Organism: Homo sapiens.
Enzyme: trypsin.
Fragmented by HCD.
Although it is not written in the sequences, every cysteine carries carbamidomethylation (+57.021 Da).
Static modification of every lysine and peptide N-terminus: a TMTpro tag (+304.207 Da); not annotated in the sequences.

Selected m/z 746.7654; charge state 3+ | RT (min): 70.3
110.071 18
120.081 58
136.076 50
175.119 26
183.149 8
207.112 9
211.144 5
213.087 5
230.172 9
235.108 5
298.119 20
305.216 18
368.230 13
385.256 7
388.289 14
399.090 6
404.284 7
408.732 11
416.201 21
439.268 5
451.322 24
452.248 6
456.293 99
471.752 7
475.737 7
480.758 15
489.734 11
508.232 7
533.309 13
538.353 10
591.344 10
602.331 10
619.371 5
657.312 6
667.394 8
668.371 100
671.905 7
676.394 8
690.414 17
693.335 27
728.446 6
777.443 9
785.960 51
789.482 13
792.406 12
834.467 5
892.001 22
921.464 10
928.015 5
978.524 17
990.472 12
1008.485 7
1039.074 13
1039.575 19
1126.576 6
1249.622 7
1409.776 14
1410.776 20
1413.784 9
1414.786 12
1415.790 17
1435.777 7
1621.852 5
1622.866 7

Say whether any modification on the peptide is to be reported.
No.

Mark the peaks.
175.119	y1
305.216	tag ion
368.230	y3-NH3
385.256	y3
404.284	b1
439.268	y4-NH3
456.293	y4
668.371	y6
671.905	b10 2+
728.446	b11 2+
777.443	b12-NH3 2+
785.960	b12 2+
892.001	b14 2+
1126.576	y10
1435.777	y13

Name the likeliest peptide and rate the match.
VGSVRPLVTELDPDAPIR
How sure: confident, 99%
Alternative assignments: n/a

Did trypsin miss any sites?
None.

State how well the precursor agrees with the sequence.
The theoretical value, m/z 746.7641, yields a relative error of +1.8 ppm.

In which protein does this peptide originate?
Nuclear pore complex protein Nup107 (NUP107, P57740), residues 313 to 330.